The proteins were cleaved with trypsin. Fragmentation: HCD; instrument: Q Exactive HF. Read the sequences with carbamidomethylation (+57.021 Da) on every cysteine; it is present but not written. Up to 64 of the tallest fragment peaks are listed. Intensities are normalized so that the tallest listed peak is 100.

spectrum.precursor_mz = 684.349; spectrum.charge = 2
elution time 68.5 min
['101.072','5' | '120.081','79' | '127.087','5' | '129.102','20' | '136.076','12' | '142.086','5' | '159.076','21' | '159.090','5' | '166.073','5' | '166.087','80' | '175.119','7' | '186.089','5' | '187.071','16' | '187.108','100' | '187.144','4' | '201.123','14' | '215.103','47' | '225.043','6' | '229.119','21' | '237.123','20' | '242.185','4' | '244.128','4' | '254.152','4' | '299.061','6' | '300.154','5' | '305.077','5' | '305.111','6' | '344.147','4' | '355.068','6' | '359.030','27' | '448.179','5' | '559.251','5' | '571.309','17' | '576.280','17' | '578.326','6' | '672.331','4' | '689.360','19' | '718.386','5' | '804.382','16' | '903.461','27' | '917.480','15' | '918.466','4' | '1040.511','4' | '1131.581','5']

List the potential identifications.
DVIKDFGQIDAF
Confidence in the match: firm
Also possible: nothing close

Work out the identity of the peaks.
y1 = 166.087; y2 = 237.123; y9 = 1040.511; b2 = 215.103; b5 = 571.309; b6 = 718.386; b8 = 903.461; b10 = 1131.581; a2 = 187.108; internal DA-CO = 159.076; internal GQ = 186.089; internal DA = 187.071; internal ID-CO = 201.123; internal ID = 229.119; internal IK = 242.185; internal KD = 244.128; internal IDA = 300.154; immonium Q = 101.072; immonium F = 120.081

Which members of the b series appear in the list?
b2, b5, b6, b8 and b10.

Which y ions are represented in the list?
y1, y2 and y9.